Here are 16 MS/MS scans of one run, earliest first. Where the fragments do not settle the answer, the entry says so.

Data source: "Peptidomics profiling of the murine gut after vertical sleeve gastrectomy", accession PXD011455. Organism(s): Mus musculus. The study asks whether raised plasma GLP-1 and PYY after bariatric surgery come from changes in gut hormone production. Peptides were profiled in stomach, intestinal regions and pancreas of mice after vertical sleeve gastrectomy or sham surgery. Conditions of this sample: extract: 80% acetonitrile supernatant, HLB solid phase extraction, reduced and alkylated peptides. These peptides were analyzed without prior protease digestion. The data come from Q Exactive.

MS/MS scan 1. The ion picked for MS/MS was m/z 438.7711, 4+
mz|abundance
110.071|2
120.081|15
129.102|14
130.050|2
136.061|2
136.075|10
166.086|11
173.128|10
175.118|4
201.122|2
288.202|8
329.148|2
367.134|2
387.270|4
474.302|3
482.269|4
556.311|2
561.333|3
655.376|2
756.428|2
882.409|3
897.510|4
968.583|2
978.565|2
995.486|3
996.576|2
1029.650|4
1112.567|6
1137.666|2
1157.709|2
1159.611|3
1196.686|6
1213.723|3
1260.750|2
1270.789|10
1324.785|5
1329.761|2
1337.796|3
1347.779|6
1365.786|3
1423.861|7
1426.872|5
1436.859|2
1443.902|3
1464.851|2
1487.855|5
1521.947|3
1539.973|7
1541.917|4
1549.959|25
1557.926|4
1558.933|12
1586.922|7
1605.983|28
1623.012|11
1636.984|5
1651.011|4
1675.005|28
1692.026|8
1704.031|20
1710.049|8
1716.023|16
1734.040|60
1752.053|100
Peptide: [-17.0265]-QTLRIIVVTLAAALSSL [favoured, 80%]
Observed mass: 1751.055 Da
Marked peaks: {"1157.709": "y12", "1270.789": "y13", "1539.973": "y15", "482.269": "b4", "201.122": "y2-H2O", "1623.012": "y16-H2O", "1752.053": "precursor"}

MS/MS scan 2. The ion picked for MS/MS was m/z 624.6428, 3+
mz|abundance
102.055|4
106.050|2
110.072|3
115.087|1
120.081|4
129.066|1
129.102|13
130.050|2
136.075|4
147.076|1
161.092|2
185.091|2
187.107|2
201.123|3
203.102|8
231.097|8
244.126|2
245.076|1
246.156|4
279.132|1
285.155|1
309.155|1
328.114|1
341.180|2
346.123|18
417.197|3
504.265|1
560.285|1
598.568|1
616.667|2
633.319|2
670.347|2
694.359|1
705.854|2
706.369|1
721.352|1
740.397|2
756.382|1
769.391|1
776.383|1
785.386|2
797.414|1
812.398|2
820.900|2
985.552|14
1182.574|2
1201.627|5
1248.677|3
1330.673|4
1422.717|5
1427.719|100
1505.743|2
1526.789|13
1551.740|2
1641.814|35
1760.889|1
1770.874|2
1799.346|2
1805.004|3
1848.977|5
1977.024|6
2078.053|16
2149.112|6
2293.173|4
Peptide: TEDVPETDARVVGGAEAR [secure, 99%]
Elemental formula: C76H126N24O31 | Calculated mass: 1870.9021 Da | Observed mass: 1870.907 Da
Marked peaks: {"246.156": "y2", "560.285": "y6", "985.552": "y10", "1201.627": "y12", "1330.673": "y13", "1427.719": "y14", "1526.789": "y15", "1641.814": "y16", "1770.874": "y17", "231.097": "b2", "346.123": "b3", "740.397": "y8-H2O", "705.854": "y14-NH3^2", "812.398": "y16-H2O^2", "328.114": "b3-H2O", "203.102": "a2", "129.066": "int(GA)", "245.076": "int(ED)", "285.155": "int(VGGA)", "102.055": "immonium E"}

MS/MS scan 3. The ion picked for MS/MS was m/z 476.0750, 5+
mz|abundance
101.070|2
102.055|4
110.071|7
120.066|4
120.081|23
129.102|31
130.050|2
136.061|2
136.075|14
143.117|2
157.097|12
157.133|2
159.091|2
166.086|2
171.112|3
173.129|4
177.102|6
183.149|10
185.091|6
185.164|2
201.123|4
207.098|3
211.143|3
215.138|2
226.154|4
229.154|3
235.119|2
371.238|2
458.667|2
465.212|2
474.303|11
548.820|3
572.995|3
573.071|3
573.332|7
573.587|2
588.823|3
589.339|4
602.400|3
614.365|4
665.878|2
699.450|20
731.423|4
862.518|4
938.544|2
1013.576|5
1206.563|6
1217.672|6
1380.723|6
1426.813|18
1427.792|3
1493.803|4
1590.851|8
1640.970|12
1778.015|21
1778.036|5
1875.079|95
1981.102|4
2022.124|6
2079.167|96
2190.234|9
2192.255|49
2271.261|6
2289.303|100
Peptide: SPIGFPHKRPHFLYPKSRLV [secure, 99%]
Elemental formula: C114H174N32O24 | Calculated mass: 2375.3379 Da | Observed mass: 2375.339 Da
Marked peaks: {"474.303": "y4", "602.400": "y5", "699.450": "y6", "862.518": "y7", "1640.970": "y13", "1778.036": "y14", "1875.079": "y15", "2079.167": "y17", "2192.255": "y18", "731.423": "y18^3", "2289.303": "y19", "458.667": "y19^5", "185.091": "b2", "157.097": "a2", "143.117": "int(IG-CO)", "171.112": "int(IG)", "183.149": "int(PI-CO)", "211.143": "int(PI)", "226.154": "int(PK)", "235.119": "int(PH)", "110.071": "immonium H", "120.081": "immonium F", "136.075": "immonium Y"}

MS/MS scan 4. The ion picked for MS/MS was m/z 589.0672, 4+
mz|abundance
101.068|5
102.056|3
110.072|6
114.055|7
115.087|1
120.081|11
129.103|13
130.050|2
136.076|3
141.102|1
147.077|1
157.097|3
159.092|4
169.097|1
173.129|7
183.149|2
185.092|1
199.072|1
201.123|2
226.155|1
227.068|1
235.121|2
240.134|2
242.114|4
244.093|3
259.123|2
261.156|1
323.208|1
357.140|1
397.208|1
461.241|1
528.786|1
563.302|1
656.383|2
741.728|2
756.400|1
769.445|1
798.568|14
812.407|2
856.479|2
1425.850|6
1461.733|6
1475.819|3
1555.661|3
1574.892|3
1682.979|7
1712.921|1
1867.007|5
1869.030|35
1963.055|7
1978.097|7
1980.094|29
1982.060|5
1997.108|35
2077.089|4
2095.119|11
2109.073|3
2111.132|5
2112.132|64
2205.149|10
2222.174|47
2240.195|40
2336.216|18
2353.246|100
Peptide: [+42.0106]-AQDQGEKENPMRELRIRKL [probable, 90%]
Elemental formula: C98H169N33O32S | Calculated mass: 2352.2332 Da | Observed mass: 2352.240 Da
Marked peaks: {"798.568": "y6", "1425.850": "y11", "1682.979": "y13", "1869.030": "y15", "1997.108": "y16", "2112.132": "y17", "528.786": "y17^4", "2240.195": "y18", "114.055": "b1", "242.114": "b2", "357.140": "b3", "769.445": "y12-NH3^2", "1980.094": "y16-NH3", "2095.119": "y17-NH3", "2353.246": "precursor", "244.093": "int(QD)", "102.056": "immonium E"}

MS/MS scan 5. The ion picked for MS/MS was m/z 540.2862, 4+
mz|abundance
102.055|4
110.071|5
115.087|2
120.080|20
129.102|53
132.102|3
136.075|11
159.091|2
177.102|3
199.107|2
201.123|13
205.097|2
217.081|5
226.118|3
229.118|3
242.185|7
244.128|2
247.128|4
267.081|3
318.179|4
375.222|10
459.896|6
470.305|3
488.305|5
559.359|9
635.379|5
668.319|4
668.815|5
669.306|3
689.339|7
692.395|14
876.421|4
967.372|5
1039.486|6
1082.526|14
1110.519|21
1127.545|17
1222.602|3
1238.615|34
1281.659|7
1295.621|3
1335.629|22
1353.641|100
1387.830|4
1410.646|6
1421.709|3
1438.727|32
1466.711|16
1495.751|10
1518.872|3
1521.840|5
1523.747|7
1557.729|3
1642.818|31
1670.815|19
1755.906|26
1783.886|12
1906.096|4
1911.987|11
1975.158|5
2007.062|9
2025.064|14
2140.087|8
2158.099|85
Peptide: RQC[+57.0215]FRQYAKDIGFIKLD [secure, 99%]
Elemental formula: C97H152N28O26S | Calculated mass: 2157.1153 Da | Observed mass: 2157.116 Da
Marked peaks: {"247.128": "y2", "375.222": "y3", "488.305": "y4", "635.379": "y5", "692.395": "y6", "876.421": "b6", "1039.486": "b7", "1110.519": "b8", "1238.615": "b9", "1353.641": "b10", "1523.747": "b12", "1670.815": "b13", "1783.886": "b14", "1911.987": "b15", "2025.064": "b16", "229.118": "y2-H2O", "1335.629": "b10-H2O", "668.319": "b10-H2O^2", "668.815": "b10-NH3^2", "2007.062": "b16-H2O", "1082.526": "a8", "1495.751": "a12", "1642.818": "a13", "1755.906": "a14", "2158.099": "precursor", "177.102": "int(GF-CO)", "205.097": "int(GF)", "242.185": "int(IK)", "244.128": "int(KD)", "318.179": "int(IGF)", "120.080": "immonium F", "136.075": "immonium Y"}

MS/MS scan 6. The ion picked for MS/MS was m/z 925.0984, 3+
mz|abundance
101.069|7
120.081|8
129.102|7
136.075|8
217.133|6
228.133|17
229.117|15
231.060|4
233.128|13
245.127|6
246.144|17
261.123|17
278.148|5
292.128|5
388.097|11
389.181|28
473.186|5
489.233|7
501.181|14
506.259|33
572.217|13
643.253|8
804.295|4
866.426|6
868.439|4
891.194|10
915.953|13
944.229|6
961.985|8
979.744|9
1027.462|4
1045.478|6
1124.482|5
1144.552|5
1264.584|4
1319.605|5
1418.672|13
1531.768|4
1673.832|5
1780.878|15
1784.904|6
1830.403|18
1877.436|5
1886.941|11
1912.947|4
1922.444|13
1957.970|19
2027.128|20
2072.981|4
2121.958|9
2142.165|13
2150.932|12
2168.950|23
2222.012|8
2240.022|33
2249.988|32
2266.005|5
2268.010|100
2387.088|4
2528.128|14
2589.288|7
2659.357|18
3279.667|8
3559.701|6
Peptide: FPVDDDDKIVGGYTC[+57.0215]RENSVPYQV [probable, 90%]
Elemental formula: C121H181N31O42S | Calculated mass: 2772.2701 Da | Observed mass: 2772.273 Da
Marked peaks: {"246.144": "y2", "506.259": "y4", "245.127": "b2", "804.295": "b7", "1045.478": "b9", "1144.552": "b10", "2168.950": "b19", "2268.010": "b20", "2528.128": "b22", "1264.584": "b22^2", "228.133": "y2-H2O", "229.117": "y2-NH3", "489.233": "y4-NH3", "1027.462": "b9-H2O", "2150.932": "b19-H2O", "2249.988": "b20-H2O", "1319.605": "b23-H2O^2", "217.133": "a2", "2240.022": "a20", "231.060": "int(DD)", "233.128": "int(PY-CO)", "261.123": "int(PY)", "292.128": "int(YQ)", "389.181": "int(PYQ)", "101.069": "immonium Q", "120.081": "immonium F", "136.075": "immonium Y"}

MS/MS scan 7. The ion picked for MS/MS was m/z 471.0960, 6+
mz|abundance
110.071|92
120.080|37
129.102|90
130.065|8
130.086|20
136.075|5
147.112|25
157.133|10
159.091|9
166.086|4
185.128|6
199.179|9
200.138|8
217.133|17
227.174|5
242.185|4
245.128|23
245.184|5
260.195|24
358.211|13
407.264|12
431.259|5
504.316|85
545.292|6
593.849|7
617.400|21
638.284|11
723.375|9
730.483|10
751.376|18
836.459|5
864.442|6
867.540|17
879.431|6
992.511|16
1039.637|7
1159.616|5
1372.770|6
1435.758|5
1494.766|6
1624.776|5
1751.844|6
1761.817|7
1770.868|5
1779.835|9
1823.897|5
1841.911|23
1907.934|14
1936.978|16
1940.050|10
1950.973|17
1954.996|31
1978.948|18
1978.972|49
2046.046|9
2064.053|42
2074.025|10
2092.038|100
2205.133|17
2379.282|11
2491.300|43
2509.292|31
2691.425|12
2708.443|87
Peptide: LAKEGDHLQISKEWFTAHIIPFLK [secure, 99%]
Elemental formula: C134H205N33O34 | Calculated mass: 2820.5327 Da | Observed mass: 2820.532 Da
Marked peaks: {"147.112": "y1", "260.195": "y2", "407.264": "y3", "504.316": "y4", "617.400": "y5", "730.483": "y6", "867.540": "y7", "593.849": "y10^2", "1372.770": "y11", "2509.292": "y21", "2708.443": "y23", "185.128": "b2", "751.376": "b7", "992.511": "b9", "1954.996": "b17", "2092.038": "b18", "2205.133": "b19", "1159.616": "b20^2", "129.102": "y1-H2O", "130.086": "y1-NH3", "242.185": "y2-H2O", "2491.300": "y21-H2O", "2691.425": "y23-NH3", "1936.978": "b17-H2O", "2074.025": "b18-H2O", "157.133": "a2", "723.375": "a7", "2064.053": "a18", "199.179": "int(II-CO)", "200.138": "int(AK)", "217.133": "int(PF-CO)", "227.174": "int(II)", "245.128": "int(PF)", "358.211": "int(IPF)", "110.071": "immonium H", "120.080": "immonium F", "159.091": "immonium W"}

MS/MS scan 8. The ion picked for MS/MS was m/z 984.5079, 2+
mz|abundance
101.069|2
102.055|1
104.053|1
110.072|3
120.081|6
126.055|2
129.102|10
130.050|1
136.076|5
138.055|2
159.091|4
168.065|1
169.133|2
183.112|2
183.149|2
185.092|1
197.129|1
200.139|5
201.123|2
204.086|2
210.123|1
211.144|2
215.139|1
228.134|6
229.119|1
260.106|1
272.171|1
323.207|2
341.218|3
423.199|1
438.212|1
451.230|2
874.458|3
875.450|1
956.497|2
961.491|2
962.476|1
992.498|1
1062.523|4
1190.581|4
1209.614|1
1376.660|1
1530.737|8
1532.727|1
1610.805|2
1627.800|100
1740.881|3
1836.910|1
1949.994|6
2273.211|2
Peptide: QVLPPGWQTSPAFTWPR [secure, 99%]
Elemental formula: C94H134N24O23 | Calculated mass: 1967.0054 Da | Observed mass: 1967.001 Da
Marked peaks: {"272.171": "y2", "874.458": "y7", "961.491": "y8", "1062.523": "y9", "1190.581": "y10", "1376.660": "y11", "1530.737": "y13", "1627.800": "y14", "1740.881": "y15", "228.134": "b2", "341.218": "b3", "1610.805": "y14-NH3", "210.123": "b2-H2O", "323.207": "b3-H2O", "101.069": "a1", "200.139": "a2", "183.149": "int(LP-CO)", "185.092": "int(SP)", "211.144": "int(LP)", "438.212": "int(PPGW)", "120.081": "immonium F", "159.091": "immonium W"}

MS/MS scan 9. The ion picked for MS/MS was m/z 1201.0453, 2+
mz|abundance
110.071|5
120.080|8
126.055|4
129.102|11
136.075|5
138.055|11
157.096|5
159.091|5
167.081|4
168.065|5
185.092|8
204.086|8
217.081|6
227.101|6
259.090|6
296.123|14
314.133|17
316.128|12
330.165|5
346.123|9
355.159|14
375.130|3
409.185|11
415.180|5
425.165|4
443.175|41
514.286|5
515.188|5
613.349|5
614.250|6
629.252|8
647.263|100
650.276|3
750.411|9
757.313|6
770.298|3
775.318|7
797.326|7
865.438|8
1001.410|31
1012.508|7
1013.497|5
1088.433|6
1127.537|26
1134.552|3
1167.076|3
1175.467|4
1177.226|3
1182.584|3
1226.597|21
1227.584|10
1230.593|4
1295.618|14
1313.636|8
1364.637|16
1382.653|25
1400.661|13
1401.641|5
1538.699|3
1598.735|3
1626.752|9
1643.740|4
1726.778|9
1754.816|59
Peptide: TDILAVHDFDVSSPEQPSEEW [secure, 99%]
Elemental formula: C106H153N25O39 | Calculated mass: 2400.0758 Da | Observed mass: 2400.076 Da
Marked peaks: {"647.263": "y5", "775.318": "y6", "1001.410": "y8", "1088.433": "y9", "1175.467": "y10", "217.081": "b2", "330.165": "b3", "514.286": "b5", "613.349": "b6", "750.411": "b7", "865.438": "b8", "1012.508": "b9", "1127.537": "b10", "1226.597": "b11", "1313.636": "b12", "1400.661": "b13", "1626.752": "b15", "1754.816": "b16", "316.128": "y2-H2O", "629.252": "y5-H2O", "757.313": "y6-H2O", "1295.618": "b12-H2O", "1382.653": "b13-H2O", "157.096": "int(SP-CO)", "167.081": "int(SP-H2O)", "185.092": "int(SP)", "227.101": "int(PE)", "259.090": "int(EE)", "296.123": "int(SPE-H2O)", "314.133": "int(SPE)", "346.123": "int(SEE)", "355.159": "int(PEQ)", "443.175": "int(PSEE)", "515.188": "int(HDFD)", "110.071": "immonium H", "120.080": "immonium F", "159.091": "immonium W"}

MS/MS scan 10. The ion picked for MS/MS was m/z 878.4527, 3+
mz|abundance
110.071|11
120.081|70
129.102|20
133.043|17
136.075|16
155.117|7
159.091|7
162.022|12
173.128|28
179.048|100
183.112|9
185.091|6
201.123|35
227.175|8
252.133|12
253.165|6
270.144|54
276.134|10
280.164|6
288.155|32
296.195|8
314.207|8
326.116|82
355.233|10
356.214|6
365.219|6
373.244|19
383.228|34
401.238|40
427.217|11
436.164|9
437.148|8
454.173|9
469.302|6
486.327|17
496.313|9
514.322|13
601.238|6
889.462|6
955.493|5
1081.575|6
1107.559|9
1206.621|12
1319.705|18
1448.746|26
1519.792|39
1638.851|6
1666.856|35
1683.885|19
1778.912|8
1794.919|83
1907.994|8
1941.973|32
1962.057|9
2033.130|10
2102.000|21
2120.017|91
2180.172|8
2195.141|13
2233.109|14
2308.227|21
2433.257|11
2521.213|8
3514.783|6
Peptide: LSSLLPSLETWKQHVLEAFQFC[+57.0215] [probable, 90%]
Elemental formula: C122H185N29O34S | Calculated mass: 2632.3359 Da | Observed mass: 2632.336 Da
Marked peaks: {"179.048": "y1", "326.116": "y2", "454.173": "y3", "601.238": "y4", "2120.017": "y17", "2233.109": "y18", "201.123": "b2", "288.155": "b3", "401.238": "b4", "514.322": "b5", "1962.057": "b17", "2180.172": "b19", "2308.227": "b20", "436.164": "y3-H2O", "437.148": "y3-NH3", "2102.000": "y17-H2O", "183.112": "b2-H2O", "270.144": "b3-H2O", "383.228": "b4-H2O", "496.313": "b5-H2O", "1081.575": "b19-H2O^2", "173.128": "a2", "373.244": "a4", "486.327": "a5", "185.091": "int(PS)", "227.175": "int(LL)", "276.134": "int(FQ)", "296.195": "int(SLL-H2O)", "314.207": "int(SLL)", "427.217": "int(PSLE)", "110.071": "immonium H", "120.081": "immonium F", "133.043": "immonium C(cam)", "159.091": "immonium W"}

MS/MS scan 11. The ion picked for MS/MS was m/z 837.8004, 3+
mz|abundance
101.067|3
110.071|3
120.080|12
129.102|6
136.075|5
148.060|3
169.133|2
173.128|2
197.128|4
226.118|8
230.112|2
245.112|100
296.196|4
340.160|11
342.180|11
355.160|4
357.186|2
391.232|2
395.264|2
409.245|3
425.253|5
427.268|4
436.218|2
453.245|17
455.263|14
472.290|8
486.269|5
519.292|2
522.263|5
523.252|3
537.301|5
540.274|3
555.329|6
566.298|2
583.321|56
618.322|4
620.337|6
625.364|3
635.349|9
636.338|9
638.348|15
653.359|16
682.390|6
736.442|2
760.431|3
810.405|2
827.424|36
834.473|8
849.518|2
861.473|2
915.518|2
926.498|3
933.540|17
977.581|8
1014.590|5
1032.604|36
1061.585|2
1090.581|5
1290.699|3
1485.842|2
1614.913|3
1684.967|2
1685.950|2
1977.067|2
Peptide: SLPQNIPPLTQTPVVVPPFLQPE [probable, 90%]
Elemental formula: C118H187N27O33 | Calculated mass: 2510.3785 Da | Observed mass: 2510.379 Da
Marked peaks: {"148.060": "y1", "245.112": "y2", "827.424": "y7", "926.498": "y8", "540.274": "b5", "653.359": "b6", "1061.585": "b10", "1290.699": "b12", "1684.967": "b16", "355.160": "y3-H2O", "810.405": "y7-NH3", "522.263": "b5-H2O", "523.252": "b5-NH3", "635.349": "b6-H2O", "636.338": "b6-NH3", "173.128": "a2", "625.364": "a6", "296.196": "int(PVV)", "340.160": "int(PQN)", "342.180": "int(PPF)", "395.264": "int(PVVV)", "409.245": "int(PPLT)", "453.245": "int(LPQN)", "455.263": "int(PPFL)", "486.269": "int(PFLQ)", "537.301": "int(PPLTQ)", "583.321": "int(PPFLQ)", "638.348": "int(PPLTQT)", "120.080": "immonium F"}

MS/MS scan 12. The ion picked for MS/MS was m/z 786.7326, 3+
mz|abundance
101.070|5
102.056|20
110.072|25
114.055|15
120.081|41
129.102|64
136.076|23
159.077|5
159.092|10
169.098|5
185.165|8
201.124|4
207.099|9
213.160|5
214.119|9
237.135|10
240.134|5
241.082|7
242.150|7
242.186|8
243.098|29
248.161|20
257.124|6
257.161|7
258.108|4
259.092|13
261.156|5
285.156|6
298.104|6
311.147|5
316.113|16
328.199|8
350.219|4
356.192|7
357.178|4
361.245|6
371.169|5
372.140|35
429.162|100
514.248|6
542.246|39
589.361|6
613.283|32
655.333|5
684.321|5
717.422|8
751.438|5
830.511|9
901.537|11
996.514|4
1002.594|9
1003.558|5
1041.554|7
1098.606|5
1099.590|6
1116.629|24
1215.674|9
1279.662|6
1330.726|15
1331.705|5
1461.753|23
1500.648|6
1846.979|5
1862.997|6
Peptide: [+42.0106]-AEEGIAAGGVMDVNTALQEVLKT [secure, 99%]
Elemental formula: C100H168N26O37S | Calculated mass: 2357.1784 Da | Observed mass: 2357.176 Da
Marked peaks: {"248.161": "y2", "361.245": "y3", "589.361": "y5", "717.422": "y6", "901.537": "y8", "1002.594": "y9", "1116.629": "y10", "1330.726": "y12", "1461.753": "y13", "114.055": "b1", "243.098": "b2", "372.140": "b3", "429.162": "b4", "542.246": "b5", "613.283": "b6", "684.321": "b7", "102.056": "y1-H2O", "1098.606": "y10-H2O", "1099.590": "y10-NH3", "514.248": "a5", "185.165": "int(VL-CO)", "213.160": "int(VL)", "214.119": "int(VN)", "241.082": "int(EE-H2O)", "242.150": "int(LQ)", "242.186": "int(LK)", "257.124": "int(AAGG)", "258.108": "int(QE)", "259.092": "int(EE)", "285.156": "int(AGGV)", "298.104": "int(EEG-H2O)", "316.113": "int(EEG)", "357.178": "int(QEV)", "101.070": "immonium Q"}

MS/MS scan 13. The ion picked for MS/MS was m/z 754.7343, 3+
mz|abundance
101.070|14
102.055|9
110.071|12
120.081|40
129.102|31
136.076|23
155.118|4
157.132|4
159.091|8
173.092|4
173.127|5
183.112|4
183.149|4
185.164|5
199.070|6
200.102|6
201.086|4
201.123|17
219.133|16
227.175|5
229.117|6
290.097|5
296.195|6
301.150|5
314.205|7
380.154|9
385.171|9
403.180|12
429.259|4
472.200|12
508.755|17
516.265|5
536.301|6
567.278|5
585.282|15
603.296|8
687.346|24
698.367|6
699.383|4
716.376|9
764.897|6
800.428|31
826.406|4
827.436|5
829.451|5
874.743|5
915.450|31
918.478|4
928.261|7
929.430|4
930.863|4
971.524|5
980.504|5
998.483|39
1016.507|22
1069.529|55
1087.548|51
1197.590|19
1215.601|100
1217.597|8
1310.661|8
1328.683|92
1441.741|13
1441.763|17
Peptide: [+42.0106]-AEHPPLLDTAQILSSDISLLS [secure, 99%]
Elemental formula: C100H164N24O35 | Calculated mass: 2261.1791 Da | Observed mass: 2261.181 Da
Marked peaks: {"219.133": "y2", "380.154": "b3", "687.346": "b6", "800.428": "b7", "915.450": "b8", "1016.507": "b9", "508.755": "b9^2", "1087.548": "b10", "1215.601": "b11", "1328.683": "b12", "1441.763": "b13", "764.897": "b14^2", "201.123": "y2-H2O", "314.205": "y3-H2O", "716.376": "y7-H2O", "998.483": "b9-H2O", "1069.529": "b10-H2O", "1197.590": "b11-H2O", "1310.661": "b12-H2O", "173.092": "int(TA)", "200.102": "int(AQ)", "227.175": "int(LL)", "229.117": "int(LD)", "290.097": "int(SSD)", "301.150": "int(TAQ)", "403.180": "int(LSSD)", "101.070": "immonium Q", "102.055": "immonium E", "110.071": "immonium H"}

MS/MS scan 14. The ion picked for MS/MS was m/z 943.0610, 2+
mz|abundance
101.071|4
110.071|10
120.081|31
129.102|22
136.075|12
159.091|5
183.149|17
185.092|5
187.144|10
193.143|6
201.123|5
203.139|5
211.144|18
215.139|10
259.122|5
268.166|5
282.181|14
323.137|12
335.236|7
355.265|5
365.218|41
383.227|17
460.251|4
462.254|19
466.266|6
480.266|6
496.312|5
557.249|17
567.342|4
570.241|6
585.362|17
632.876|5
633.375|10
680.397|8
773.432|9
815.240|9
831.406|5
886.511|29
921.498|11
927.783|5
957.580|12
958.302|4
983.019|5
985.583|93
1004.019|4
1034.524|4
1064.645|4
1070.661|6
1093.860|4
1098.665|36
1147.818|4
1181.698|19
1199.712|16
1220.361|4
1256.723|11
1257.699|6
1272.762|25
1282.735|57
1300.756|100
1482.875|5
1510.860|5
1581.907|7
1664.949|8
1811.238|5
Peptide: [+42.0106]-AVFRSGLLVLTTPLATLA [probable, 90%]
Elemental formula: C88H149N21O24 | Calculated mass: 1884.1084 Da | Observed mass: 1884.107 Da
Marked peaks: {"203.139": "y2", "585.362": "y6", "773.432": "b7", "886.511": "b8", "985.583": "b9", "1098.665": "b10", "1199.712": "b11", "1300.756": "b12", "567.342": "y6-H2O", "1181.698": "b11-H2O", "1282.735": "b12-H2O", "1664.949": "b16-H2O", "957.580": "a9", "1272.762": "a12", "183.149": "int(PL-CO)", "187.144": "int(LT-CO)", "211.144": "int(PL)", "215.139": "int(LT)", "282.181": "int(PLA)", "383.227": "int(TPLA)", "496.312": "int(PLATL)", "120.081": "immonium F"}

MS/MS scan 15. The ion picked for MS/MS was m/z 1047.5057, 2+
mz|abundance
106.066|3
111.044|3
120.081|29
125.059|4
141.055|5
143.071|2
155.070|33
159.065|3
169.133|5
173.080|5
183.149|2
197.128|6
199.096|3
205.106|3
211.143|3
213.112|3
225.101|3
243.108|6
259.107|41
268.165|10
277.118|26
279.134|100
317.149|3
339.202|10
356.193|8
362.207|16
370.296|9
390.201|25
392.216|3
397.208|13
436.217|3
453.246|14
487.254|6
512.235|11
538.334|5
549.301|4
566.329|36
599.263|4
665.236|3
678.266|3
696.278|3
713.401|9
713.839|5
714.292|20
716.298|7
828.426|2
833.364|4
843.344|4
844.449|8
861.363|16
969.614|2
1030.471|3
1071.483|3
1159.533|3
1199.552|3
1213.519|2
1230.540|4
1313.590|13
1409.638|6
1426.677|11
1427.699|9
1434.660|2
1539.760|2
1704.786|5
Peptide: [+42.0106]-SFIPVAEDSDFPIQNLPY [probable, 90%]
Elemental formula: C98H140N20O31 | Calculated mass: 2092.9993 Da | Observed mass: 2092.997 Da
Marked peaks: {"279.134": "y2", "392.216": "y3", "844.449": "y7", "1704.786": "y15", "277.118": "b2", "390.201": "b3", "487.254": "b4", "259.107": "b2-H2O", "362.207": "a3", "169.133": "int(PV-CO)", "183.149": "int(IP-CO)", "197.128": "int(PV)", "211.143": "int(IP)", "243.108": "int(QN)", "268.165": "int(PVA)", "339.202": "int(PIQ)", "356.193": "int(IQN)", "397.208": "int(PVAE)", "453.246": "int(PIQN)", "512.235": "int(PVAED)", "566.329": "int(PIQNL)", "599.263": "int(PVAEDS)", "120.081": "immonium F"}

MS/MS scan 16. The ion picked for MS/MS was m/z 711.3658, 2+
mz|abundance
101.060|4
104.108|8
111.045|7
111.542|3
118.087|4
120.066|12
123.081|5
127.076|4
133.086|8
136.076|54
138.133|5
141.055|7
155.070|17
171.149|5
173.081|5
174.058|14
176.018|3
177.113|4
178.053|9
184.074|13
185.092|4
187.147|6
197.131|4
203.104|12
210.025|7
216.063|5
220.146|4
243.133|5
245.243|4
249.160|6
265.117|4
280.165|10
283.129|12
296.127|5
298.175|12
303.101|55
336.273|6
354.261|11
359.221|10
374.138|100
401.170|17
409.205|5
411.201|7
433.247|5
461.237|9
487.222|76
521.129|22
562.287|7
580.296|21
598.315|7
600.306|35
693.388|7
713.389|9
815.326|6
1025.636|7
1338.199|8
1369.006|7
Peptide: [+42.0106]-MEALILEPSLYT [secure, 99%]
Elemental formula: C65H104N12O21S | Calculated mass: 1420.7160 Da | Observed mass: 1420.717 Da
Marked peaks: {"120.066": "y1", "283.129": "y2", "580.296": "y5", "174.058": "b1", "303.101": "b2", "374.138": "b3", "487.222": "b4", "600.306": "b5", "713.389": "b6", "265.117": "y2-H2O", "562.287": "y5-H2O", "185.092": "int(PS)", "243.133": "int(LE)", "280.165": "int(PSL-H2O)", "298.175": "int(PSL)", "461.237": "int(PSLY)", "136.076": "immonium Y"}